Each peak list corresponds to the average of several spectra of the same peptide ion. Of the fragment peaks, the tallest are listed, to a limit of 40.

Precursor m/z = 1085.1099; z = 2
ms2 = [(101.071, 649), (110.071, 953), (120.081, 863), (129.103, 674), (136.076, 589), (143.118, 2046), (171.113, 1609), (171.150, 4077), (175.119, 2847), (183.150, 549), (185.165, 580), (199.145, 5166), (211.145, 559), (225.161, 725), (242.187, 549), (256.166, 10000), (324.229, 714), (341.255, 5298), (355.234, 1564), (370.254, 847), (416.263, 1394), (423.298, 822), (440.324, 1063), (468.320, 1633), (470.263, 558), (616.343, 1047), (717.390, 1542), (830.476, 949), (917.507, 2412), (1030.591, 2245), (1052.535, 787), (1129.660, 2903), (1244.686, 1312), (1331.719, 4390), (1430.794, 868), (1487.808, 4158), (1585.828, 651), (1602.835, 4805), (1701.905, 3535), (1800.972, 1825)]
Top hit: VVGIVVDGVSDVLSLTAEQIR
P(correct): 99%
Competing matches: nothing close
Molecular formula: C95H165N25O32 | Monoisotopic mass: 2168.2052 Da | Residues whose order the peaks leave open: A17-E18, Q19-I20
Explained peaks: y1 (175.119), y3 (416.263), y5 (616.343), y6 (717.390), y7 (830.476), y8 (917.507), y9 (1030.591), y10 (1129.660), y11 (1244.686), y12 (1331.719), y13 (1430.794), y14 (1487.808), y15 (1602.835), y16 (1701.905), y17 (1800.972), b2 (199.145), b3 (256.166), b5 (468.320), a2 (171.150), a5 (440.324), int GI-CO (143.118), int GI (171.113), Q immonium (101.071)

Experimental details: Sample species: Escherichia coli. Dissociation method: HCD.